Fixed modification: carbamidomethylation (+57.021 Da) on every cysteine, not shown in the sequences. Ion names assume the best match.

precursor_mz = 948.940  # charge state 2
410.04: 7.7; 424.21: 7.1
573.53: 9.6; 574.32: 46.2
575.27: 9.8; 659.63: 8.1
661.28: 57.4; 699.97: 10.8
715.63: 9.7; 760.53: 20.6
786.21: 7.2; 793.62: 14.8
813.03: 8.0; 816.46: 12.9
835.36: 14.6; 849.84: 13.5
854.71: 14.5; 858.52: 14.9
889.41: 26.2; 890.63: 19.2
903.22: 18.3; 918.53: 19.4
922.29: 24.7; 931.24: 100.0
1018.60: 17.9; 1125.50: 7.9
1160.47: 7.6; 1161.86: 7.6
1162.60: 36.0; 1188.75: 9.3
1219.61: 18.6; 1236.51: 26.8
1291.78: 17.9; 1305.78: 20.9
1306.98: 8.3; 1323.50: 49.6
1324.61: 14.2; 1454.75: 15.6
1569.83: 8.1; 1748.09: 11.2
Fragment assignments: 574.32 y5, 661.28 y6 +S, 760.53 y7 +V, 889.41 y8 +E, 1018.60 y9 +E, 1162.60 y11 +GS, 1291.78 y12 +E, 1454.75 y13 +Y, 849.84 y15++ +EN, 1236.51 b11, 1323.50 b12 +S, 1219.61 b11-NH3, 575.27 y5 isotope, 1324.61 b12 isotope
Leading candidate: AQENYEGSEEVSPPQTK(+4)
Chance of being right: 99%
Mods: a SILAC label on K17
Chemical formula: C79H117[2H]4N21O33
Share of listed intensity explained: 48%
Backbone bonds with an ion: 9 of 16
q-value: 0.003
Organism: Homo sapiens
Neutral mass: 1895.865 Da

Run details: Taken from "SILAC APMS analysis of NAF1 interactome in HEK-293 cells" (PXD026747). The sample derives from Homo sapiens. The sample: strain: Flp-In T-REx 293; material: cells; time: 3 h induction. Digestion: trypsin. Mass spectrometer used: LTQ Orbitrap Elite. The fragment scans are low resolution (about ±0.5 m/z).